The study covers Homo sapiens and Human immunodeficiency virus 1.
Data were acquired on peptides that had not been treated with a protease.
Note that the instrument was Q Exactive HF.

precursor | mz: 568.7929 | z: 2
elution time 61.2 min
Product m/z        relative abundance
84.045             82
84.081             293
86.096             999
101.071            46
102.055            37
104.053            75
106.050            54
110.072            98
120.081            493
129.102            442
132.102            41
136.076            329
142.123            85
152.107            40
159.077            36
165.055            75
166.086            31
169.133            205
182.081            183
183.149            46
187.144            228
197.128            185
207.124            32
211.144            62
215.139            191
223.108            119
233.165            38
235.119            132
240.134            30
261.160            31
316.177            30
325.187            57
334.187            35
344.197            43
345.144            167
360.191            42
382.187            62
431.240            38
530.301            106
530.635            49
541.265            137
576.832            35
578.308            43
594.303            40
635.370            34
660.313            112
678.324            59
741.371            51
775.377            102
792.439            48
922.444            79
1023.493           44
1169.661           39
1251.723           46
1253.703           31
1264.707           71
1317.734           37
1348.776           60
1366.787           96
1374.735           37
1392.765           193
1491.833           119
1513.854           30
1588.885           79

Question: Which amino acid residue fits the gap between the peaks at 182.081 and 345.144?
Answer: The two peaks differ by 163.063; this matches tyrosine (Y), residue mass 163.063.

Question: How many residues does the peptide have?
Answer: 9 amino acid residues.

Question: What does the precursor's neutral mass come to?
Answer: 1135.571 Da, found by subtracting 1.00728 from the m/z and multiplying the difference by 2.

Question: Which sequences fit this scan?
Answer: LTFPHPVYY (99%)

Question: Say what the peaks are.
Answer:
| m/z | ion |
|---|---|
| 86.096 | imm. L/I |
| 110.072 | imm. H |
| 120.081 | imm. F |
| 136.076 | imm. Y |
| 182.081 | y1 |
| 187.144 | a2 |
| 197.128 | b2-H2O |
| 207.124 | internal-PH-CO |
| 215.139 | b2 |
| 235.119 | internal-PH |
| 334.187 | internal-HPV |
| 344.197 | b3-H2O |
| 345.144 | y2 |
| 360.191 | internal-PVY |
| 382.187 | internal-FPH |
| 431.240 | internal-PHPV |
| 541.265 | y4 |
| 578.308 | b5-H2O |
| 594.303 | internal-PHPVY |
| 678.324 | y5 |
| 775.377 | y6 |
| 792.439 | b7 |
| 922.444 | y7 |
| 1023.493 | y8 |